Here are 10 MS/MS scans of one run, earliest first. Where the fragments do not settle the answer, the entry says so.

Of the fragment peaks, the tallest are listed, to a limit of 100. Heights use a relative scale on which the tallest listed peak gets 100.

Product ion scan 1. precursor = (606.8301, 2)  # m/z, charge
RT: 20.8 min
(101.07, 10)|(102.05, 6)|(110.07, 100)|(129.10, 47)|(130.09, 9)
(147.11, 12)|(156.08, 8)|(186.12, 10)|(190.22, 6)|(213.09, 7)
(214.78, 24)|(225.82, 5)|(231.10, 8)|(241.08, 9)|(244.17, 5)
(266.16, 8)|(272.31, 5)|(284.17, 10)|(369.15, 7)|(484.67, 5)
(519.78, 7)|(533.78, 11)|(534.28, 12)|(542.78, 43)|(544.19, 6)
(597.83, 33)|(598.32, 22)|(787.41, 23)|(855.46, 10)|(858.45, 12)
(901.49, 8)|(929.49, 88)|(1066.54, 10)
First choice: not identified

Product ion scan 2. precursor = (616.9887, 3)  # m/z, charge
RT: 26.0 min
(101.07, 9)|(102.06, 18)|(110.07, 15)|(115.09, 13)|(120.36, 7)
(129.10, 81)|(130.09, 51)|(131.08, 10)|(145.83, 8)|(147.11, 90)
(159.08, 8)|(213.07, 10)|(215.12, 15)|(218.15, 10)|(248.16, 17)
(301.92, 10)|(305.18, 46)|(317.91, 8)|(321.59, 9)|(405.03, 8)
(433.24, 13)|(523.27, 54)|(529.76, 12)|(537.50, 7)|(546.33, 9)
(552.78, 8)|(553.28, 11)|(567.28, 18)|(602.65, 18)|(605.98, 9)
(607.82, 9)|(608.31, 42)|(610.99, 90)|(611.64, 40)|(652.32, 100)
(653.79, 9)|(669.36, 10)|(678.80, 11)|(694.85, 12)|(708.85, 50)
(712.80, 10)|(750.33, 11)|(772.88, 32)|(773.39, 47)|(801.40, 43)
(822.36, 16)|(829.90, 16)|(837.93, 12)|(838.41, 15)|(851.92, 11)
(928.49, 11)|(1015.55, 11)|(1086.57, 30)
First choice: SSRTARIASDEEIQGTK
Certainty: very likely, 90%
Mass error: +5.7 ppm
Matched peaks:
m/z 101.07: imm(Q)
m/z 102.06: imm(E)
m/z 129.10: y(1)-H2O
m/z 130.09: y(1)-NH3
m/z 131.08: int. AS-CO
m/z 147.11: y(1)
m/z 159.08: int. AS
m/z 248.16: y(2)
m/z 305.18: y(3)
m/z 433.24: y(4)
m/z 523.27: b(10)++
m/z 546.33: y(5)
m/z 610.99: p-H2O+++
m/z 652.32: b(12)++
m/z 708.85: b(13)++
m/z 772.88: b(14)++
m/z 773.39: b(14)++ iso1
m/z 801.40: b(15)++
m/z 851.92: b(16)++

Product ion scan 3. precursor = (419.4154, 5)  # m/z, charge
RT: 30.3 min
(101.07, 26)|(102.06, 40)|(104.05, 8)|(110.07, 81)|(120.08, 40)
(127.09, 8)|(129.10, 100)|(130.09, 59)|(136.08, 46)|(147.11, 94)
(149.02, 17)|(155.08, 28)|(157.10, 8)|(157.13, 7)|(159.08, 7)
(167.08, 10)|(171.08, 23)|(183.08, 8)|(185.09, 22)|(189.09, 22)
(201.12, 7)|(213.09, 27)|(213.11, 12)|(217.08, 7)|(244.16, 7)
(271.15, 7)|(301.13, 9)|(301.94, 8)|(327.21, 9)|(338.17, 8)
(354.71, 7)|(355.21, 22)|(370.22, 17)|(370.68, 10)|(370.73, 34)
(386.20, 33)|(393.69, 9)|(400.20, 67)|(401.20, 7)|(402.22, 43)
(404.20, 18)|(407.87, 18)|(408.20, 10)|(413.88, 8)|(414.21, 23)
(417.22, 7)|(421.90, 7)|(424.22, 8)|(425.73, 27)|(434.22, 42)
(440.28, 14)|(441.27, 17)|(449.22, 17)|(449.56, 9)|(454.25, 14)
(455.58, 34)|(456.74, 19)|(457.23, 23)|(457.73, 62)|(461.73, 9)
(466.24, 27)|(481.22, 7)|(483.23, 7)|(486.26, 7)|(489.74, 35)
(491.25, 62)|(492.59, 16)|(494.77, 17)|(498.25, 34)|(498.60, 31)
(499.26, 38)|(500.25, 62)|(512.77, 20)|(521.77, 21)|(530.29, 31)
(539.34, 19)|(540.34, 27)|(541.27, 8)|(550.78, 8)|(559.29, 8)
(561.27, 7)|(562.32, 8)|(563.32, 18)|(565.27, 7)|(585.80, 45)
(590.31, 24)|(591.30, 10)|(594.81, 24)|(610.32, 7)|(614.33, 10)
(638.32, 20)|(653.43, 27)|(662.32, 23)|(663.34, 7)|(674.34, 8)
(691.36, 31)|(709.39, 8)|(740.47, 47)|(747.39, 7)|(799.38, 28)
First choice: no peptide assigned

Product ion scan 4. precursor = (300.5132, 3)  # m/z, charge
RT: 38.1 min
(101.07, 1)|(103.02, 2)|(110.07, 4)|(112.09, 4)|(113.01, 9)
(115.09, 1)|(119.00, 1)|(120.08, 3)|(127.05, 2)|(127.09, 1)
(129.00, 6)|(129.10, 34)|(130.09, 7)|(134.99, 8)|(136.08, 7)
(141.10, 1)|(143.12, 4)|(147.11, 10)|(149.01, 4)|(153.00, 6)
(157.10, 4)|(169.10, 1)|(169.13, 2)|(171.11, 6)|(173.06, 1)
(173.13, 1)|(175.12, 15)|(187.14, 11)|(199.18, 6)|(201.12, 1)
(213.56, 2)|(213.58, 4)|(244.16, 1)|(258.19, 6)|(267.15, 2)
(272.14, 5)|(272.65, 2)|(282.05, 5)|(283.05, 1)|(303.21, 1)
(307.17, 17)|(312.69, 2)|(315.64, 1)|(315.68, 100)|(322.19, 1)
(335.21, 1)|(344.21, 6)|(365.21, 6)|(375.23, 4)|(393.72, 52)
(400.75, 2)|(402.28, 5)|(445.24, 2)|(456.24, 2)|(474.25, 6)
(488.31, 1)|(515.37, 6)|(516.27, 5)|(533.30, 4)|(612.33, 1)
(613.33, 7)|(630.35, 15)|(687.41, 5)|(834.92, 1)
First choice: LGVPAMRR
Certainty: very likely, 90%
Mass error: +0.8 ppm
Matched peaks:
m/z 112.09: imm(R-NH3)
m/z 129.10: int. GV-CO
m/z 141.10: int. PA-CO
m/z 143.12: a(2)
m/z 157.10: int. GV
m/z 169.10: int. PA
m/z 171.11: b(2)
m/z 175.12: y(1)
m/z 267.15: y(4)++
m/z 307.17: y(5)-NH3++
m/z 315.68: y(5)++
m/z 365.21: y(6)++
m/z 393.72: y(7)++
m/z 445.24: y(3)-NH3
m/z 456.24: int. PAMR
m/z 516.27: y(4)-NH3
m/z 533.30: y(4)
m/z 613.33: y(5)-NH3
m/z 630.35: y(5)

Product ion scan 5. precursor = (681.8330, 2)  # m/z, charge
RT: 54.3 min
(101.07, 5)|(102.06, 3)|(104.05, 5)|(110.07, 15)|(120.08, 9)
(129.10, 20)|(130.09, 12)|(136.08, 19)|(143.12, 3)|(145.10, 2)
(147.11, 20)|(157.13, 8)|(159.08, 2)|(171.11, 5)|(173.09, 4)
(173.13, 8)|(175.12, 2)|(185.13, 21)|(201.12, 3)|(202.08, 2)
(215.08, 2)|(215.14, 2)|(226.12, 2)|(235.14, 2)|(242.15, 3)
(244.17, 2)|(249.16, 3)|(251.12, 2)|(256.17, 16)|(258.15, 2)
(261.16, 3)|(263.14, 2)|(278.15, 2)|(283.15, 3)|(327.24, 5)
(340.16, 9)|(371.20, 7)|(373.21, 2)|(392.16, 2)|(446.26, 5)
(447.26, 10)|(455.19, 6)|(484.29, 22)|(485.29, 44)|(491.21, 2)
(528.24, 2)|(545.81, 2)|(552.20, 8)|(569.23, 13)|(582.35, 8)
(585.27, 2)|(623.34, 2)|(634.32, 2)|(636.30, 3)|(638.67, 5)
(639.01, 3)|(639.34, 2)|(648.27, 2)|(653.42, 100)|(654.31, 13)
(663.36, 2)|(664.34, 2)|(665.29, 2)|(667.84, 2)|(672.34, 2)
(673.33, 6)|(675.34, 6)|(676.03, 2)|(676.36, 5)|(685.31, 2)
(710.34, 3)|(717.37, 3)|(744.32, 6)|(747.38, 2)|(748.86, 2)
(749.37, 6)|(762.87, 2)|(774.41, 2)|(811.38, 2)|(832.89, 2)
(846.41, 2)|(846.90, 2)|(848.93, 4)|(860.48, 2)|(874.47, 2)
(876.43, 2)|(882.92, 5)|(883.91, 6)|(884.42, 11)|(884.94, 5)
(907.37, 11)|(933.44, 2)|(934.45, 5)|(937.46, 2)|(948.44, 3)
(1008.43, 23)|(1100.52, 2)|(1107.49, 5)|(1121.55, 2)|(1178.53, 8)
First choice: no peptide assigned

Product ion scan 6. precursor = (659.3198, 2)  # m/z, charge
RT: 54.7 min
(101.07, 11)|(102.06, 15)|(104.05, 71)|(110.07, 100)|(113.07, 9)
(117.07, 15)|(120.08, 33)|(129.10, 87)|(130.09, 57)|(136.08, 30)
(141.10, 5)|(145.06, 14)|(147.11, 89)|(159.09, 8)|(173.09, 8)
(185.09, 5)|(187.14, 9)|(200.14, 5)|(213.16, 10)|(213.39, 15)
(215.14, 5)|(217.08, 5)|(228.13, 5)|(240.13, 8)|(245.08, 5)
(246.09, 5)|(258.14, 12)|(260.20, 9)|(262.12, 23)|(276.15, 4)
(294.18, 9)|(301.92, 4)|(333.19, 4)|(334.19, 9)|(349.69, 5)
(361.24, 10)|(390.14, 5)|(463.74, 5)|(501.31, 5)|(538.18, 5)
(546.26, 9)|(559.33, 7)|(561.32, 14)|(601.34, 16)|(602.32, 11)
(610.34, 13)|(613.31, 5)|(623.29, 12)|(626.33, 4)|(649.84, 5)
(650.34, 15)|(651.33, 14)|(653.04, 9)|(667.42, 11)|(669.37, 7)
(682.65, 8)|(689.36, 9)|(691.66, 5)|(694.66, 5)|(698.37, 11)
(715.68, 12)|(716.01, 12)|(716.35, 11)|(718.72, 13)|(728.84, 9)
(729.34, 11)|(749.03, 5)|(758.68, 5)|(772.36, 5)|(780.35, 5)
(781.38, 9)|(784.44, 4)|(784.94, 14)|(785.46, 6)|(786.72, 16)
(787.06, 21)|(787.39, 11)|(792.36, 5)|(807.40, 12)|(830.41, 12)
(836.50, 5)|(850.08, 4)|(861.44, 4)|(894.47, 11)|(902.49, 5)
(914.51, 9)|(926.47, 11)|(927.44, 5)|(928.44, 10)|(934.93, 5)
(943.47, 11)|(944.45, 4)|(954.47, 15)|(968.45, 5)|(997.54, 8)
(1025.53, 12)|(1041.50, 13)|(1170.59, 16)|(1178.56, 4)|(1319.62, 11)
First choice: no peptide assigned

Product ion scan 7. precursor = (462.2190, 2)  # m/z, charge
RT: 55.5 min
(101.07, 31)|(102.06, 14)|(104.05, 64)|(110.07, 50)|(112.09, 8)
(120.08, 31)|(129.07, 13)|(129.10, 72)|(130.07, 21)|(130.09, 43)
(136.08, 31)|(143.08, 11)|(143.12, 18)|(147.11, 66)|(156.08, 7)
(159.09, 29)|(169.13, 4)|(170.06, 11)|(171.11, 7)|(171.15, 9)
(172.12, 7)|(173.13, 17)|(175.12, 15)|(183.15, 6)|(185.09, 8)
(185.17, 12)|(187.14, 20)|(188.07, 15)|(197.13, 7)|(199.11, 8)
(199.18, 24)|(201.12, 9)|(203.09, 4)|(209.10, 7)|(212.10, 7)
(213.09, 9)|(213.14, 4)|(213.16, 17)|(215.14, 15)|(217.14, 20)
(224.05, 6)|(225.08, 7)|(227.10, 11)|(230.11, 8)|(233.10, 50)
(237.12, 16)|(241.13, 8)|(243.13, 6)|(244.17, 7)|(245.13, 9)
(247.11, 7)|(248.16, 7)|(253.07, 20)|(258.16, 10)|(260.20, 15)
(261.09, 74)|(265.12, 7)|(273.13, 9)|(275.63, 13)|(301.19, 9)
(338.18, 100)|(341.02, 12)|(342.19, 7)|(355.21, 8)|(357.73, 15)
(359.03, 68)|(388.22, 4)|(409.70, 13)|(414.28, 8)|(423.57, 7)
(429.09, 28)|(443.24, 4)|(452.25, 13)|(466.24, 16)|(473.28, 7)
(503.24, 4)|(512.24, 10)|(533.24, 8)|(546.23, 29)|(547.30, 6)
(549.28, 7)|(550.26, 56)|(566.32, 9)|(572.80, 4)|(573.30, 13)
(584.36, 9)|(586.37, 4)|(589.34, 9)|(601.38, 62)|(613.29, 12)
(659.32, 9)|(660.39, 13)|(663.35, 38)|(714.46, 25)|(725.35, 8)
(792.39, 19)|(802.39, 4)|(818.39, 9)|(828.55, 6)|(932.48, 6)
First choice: MELPDYR
Certainty: likely, 65%
Matched peaks:
m/z 102.06: imm(E)
m/z 104.05: imm(M)
m/z 112.09: imm(R-NH3)
m/z 136.08: imm(Y)
m/z 175.12: y(1)
m/z 233.10: a(2)
m/z 261.09: b(2)
m/z 275.63: y(4)++
m/z 338.18: y(2)
m/z 533.24: y(4)-NH3
m/z 550.26: y(4)
m/z 663.35: y(5)
m/z 792.39: y(6)
Probable co-eluting peptide: GATLSHHNIVNNSMLIGQRLK (5+, m/z 461.45): b(2) 129.07, y(1) 147.11, b(3) 230.11, y(2) 260.20, y(5) 601.38, y(6) 714.46, b(8) 818.39

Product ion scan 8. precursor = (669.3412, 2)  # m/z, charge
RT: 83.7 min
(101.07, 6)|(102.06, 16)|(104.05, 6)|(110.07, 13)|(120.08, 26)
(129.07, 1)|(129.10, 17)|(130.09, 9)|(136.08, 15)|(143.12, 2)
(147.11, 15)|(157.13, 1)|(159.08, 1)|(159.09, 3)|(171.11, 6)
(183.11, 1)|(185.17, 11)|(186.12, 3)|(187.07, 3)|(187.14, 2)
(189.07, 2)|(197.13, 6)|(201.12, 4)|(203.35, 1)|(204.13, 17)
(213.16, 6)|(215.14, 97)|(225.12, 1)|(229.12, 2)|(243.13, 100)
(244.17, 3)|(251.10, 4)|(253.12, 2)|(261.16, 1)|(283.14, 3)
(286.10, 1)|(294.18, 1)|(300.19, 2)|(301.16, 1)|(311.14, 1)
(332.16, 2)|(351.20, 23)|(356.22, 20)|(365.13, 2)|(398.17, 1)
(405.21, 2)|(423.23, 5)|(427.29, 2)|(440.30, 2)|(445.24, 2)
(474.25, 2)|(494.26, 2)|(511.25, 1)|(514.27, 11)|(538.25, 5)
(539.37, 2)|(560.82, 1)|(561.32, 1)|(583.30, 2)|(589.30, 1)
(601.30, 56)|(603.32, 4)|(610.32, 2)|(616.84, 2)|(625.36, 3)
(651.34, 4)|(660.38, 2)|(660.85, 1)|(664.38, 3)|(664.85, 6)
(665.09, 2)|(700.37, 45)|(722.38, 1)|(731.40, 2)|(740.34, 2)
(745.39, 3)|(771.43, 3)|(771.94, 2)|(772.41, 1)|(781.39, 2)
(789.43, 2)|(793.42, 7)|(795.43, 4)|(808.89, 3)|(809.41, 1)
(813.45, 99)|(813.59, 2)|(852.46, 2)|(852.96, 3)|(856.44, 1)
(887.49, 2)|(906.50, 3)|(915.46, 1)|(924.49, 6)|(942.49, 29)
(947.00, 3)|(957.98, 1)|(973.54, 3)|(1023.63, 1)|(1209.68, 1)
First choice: unidentified

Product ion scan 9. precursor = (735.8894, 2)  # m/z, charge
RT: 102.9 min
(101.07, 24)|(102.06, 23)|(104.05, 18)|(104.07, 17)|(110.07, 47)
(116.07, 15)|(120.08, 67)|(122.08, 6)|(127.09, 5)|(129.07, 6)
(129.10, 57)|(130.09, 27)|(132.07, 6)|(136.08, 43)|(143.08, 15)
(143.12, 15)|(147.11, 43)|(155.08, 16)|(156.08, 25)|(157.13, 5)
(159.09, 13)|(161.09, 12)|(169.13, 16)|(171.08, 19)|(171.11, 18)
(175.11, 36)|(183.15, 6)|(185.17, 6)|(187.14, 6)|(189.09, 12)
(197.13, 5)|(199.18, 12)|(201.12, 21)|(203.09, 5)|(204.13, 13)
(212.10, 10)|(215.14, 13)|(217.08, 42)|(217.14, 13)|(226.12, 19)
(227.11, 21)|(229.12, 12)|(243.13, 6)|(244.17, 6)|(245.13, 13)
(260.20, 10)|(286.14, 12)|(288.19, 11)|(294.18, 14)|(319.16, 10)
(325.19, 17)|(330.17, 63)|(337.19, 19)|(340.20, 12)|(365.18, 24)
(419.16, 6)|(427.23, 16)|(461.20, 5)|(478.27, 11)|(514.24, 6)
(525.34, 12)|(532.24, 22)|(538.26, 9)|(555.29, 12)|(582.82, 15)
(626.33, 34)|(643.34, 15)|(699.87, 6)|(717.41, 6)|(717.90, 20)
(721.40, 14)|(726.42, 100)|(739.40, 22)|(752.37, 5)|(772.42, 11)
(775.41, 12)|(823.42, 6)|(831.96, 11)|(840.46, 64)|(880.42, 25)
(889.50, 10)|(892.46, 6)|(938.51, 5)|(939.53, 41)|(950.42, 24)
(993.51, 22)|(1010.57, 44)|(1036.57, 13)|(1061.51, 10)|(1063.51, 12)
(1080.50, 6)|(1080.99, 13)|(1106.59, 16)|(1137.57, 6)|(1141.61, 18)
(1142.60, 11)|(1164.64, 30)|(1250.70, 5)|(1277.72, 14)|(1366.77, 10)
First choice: unassigned

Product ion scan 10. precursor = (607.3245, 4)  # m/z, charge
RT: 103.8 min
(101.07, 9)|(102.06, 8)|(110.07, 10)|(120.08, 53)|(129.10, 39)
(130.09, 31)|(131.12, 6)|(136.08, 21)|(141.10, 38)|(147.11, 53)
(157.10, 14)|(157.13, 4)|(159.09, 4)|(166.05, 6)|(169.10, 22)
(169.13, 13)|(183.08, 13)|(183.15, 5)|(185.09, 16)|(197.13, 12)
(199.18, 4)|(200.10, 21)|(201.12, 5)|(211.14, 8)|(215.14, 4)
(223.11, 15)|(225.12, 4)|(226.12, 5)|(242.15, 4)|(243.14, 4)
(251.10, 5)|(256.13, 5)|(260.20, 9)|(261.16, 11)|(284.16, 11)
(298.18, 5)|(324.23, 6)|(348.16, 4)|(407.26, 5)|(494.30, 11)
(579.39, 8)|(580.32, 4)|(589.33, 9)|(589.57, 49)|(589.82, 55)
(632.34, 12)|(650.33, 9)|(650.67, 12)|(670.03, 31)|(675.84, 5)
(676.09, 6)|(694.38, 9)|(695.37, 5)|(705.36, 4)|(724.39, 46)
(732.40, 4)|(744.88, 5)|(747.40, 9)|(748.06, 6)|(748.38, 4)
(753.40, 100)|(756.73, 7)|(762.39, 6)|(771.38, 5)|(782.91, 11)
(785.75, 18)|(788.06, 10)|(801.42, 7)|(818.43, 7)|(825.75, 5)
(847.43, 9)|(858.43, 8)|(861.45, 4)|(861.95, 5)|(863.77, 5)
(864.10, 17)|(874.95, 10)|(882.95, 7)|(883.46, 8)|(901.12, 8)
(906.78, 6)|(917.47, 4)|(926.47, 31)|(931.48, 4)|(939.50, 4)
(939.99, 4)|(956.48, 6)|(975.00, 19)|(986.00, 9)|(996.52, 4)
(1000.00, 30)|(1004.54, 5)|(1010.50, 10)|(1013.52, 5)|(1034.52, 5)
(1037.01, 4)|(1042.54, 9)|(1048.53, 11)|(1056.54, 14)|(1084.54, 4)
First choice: APSYLEISSMRRILDSAEFIK
Certainty: very likely, 90%
Mass error: +0.6 ppm
Matched peaks:
m/z 102.06: imm(E)
m/z 120.08: imm(F)
m/z 129.10: y(1)-H2O
m/z 130.09: y(1)-NH3
m/z 136.08: imm(Y)
m/z 141.10: a(2)
m/z 147.11: y(1)
m/z 169.10: b(2)
m/z 256.13: b(3)
m/z 260.20: y(2)
m/z 348.16: int. PSY
m/z 407.26: y(3)
m/z 589.33: y(15)+++
m/z 589.57: y(20)++++
m/z 589.82: y(20)++++ iso1
m/z 632.34: y(16)+++
m/z 670.03: y(17)+++
m/z 694.38: y(6)
m/z 724.39: y(18)+++
m/z 753.40: y(19)+++
m/z 785.75: y(20)+++
m/z 818.43: y(14)-NH3++
m/z 939.50: y(16)-NH3++
m/z 1004.54: y(17)++
m/z 1010.50: b(18)++

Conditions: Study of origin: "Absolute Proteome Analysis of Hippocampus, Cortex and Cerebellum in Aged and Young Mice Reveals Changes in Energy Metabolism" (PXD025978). Source species: Mus musculus. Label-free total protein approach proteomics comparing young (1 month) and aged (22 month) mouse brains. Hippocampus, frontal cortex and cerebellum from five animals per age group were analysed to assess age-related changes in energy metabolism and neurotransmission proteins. Sample conditions: strain: C57BL/10J; extract: SDS lysate, MED FASP LysC and trypsin digest. Enzyme: trypsin. Peptides were fragmented with HCD and the spectra were recorded on Q Exactive HF.